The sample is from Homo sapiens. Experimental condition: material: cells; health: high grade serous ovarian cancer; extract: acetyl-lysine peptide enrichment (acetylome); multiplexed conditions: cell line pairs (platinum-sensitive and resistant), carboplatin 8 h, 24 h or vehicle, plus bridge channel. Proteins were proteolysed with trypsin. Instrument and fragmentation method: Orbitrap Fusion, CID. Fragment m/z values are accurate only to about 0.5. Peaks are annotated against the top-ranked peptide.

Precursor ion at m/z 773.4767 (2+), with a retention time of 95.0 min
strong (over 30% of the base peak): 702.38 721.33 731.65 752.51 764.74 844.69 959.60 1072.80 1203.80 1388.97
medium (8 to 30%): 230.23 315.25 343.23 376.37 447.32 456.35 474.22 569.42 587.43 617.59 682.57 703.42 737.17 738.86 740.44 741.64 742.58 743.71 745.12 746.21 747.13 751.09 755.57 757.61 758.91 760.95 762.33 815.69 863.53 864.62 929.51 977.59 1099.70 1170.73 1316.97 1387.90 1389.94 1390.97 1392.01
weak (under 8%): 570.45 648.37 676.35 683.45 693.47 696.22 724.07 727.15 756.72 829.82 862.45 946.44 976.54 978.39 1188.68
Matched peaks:
| m/z | ion |
|---|---|
| 315.25 | a1 |
| 343.23 | b1 |
| 376.37 | y1 |
| 447.32 | y2 |
| 456.35 | b2-H2O |
| 474.22 | b2 |
| 569.42 | b3-H2O |
| 587.43 | b3 |
| 617.59 | y3 |
| 702.38 | b4 |
| 703.42 | b4 M+1 |
| 731.65 | y4 |
| 764.74 | prec-H2O++ |
| 815.69 | b5 |
| 844.69 | y5 |
| 929.51 | b6 |
| 959.60 | y6 |
| 1072.80 | y7 |
| 1099.70 | b7 |
| 1170.73 | b8 |
| 1203.80 | y8 |
Top hit: (+229.16)-LMLDLNK(+42.01)AK(+229.16) (confidence 99%)
Molecular formula: C64[13C]8H126N14[15N]2O18S | Calculated mass: 1544.9366 Da | Matched intensity: 55% | Backbone bonds with an ion: 8 of 8 | Organism: Homo sapiens | Precursor neutral mass: 1544.939 Da | Residues whose order the peaks leave open: none